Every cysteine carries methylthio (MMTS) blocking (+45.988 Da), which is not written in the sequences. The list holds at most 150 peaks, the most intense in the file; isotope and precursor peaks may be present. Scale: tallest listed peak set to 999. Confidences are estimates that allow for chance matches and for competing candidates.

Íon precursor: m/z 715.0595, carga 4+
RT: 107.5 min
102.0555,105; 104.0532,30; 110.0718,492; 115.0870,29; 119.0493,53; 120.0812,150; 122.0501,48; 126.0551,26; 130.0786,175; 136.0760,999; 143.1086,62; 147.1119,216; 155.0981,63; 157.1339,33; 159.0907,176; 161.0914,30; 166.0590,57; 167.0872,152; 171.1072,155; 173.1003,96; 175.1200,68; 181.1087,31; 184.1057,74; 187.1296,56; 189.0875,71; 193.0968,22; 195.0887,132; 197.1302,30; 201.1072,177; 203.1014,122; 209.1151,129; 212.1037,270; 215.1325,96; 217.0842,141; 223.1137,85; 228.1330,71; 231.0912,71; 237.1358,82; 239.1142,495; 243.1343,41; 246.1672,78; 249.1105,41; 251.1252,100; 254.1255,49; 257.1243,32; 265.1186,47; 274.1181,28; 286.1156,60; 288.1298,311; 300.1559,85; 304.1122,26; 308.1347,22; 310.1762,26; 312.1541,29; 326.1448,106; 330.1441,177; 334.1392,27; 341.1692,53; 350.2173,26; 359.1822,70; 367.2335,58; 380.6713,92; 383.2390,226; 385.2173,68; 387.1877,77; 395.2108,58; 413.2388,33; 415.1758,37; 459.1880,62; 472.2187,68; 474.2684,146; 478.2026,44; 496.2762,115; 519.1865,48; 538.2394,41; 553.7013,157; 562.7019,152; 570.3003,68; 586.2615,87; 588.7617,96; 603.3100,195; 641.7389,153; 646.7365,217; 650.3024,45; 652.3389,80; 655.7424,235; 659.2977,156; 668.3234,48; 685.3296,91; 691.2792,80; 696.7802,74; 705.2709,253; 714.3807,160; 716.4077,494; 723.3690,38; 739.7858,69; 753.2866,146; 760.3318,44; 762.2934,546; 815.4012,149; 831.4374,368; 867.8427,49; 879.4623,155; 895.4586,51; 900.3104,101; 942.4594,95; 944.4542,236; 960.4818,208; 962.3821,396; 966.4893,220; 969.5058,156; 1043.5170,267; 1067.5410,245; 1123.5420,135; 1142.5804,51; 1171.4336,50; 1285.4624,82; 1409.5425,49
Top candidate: THSYCFDHSWVNPNYEDGYLHVK, 0.99
PTMs: only the fixed ones; Precursor error: +1.0 ppm; Bonds covered: 13 of 22; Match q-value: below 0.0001; Protein match: Alpha-2-macroglobulin (A2M, A0A8V0ZSN0); Taxon: Gallus gallus; Measured neutral mass: 2856.209 Da
Assigned peaks: imm(Y) at 136.0760; b(12) 2+ at 762.2934; b(2) at 239.1142; imm(H) at 110.0718; y(7) at 831.4374; int(NP) at 212.1037; b(11) 2+ at 705.2709; b(10) 2+ at 655.7424; y(3) at 383.2390; b(10)-H2O 2+ at 646.7365; y(1) at 147.1119; y(8) at 960.4818; imm(W) at 159.0907; b(9)-H2O 2+ at 553.7013; y(11)-NH3 2+ at 659.2977; b(9) 2+ at 562.7019; imm(F) at 120.0812; b(12)-H2O 2+ at 753.2866; y(9) at 1123.5420; b(3) at 326.1448; imm(E) at 102.0555; b(7) at 900.3104; y(8)-H2O at 942.4594; int(HV) at 237.1358; b(14) 2+ at 867.8427; b(11) at 1409.5425; b(8) 2+ at 519.1865; int(SW) at 274.1181; int(LHV) at 350.2173; b(3)-H2O at 308.1347
Likely interfering peptide: HAEGTYTSDITSYLEGQAAK/3 at m/z 714.67, with y(5) at 474.2684; y(6) at 603.3100; b(7) at 760.3318; y(8) at 879.4623; b(9) at 962.3821; y(9) at 966.4893; y(10) at 1067.5410

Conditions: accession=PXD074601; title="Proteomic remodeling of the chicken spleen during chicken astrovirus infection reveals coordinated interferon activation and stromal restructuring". Sample source (organism): Gallus gallus. Conditions of this sample: strain: specific-pathogen-free White Leghorn; material: spleen; time: 4 days post-infection. Proteins were digested with trypsin. Analysis was carried out on Q Exactive.